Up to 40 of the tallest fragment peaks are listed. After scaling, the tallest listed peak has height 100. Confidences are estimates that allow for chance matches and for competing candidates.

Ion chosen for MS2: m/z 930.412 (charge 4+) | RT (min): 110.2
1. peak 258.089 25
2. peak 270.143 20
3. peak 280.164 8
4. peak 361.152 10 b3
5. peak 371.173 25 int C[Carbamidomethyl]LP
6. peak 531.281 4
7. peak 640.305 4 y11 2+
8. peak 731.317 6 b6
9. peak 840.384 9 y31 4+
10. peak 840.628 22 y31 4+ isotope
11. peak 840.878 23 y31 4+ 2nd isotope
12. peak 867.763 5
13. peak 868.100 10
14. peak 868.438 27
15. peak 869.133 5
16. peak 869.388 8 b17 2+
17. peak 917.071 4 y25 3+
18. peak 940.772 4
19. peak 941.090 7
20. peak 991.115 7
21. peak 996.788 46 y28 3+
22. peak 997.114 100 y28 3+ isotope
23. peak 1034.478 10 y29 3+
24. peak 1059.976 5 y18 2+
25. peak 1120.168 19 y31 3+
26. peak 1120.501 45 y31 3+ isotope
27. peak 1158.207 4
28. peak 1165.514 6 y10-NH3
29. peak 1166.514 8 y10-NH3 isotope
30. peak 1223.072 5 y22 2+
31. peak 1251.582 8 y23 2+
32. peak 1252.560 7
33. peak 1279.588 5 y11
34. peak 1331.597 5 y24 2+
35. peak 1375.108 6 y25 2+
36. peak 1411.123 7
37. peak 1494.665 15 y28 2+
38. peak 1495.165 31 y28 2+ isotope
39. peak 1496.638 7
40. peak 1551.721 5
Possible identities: {"SC[Carbamidomethyl]LPC[Carbamidomethyl]LPAASC[Carbamidomethyl]GPGTAHTTC[Carbamidomethyl]SPRPIC[Carbamidomethyl]VSC[Carbamidomethyl]PGSRF": 0.90}
Molecular formula: C152H244N48O49S6 | Calculated mass: 3717.6401 Da | Intensity explained: 74% | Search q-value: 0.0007

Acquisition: Species listed for the study: Homo sapiens and Mus musculus. The enzyme used for digestion was trypsin. The instrument in this experiment was Q Exactive.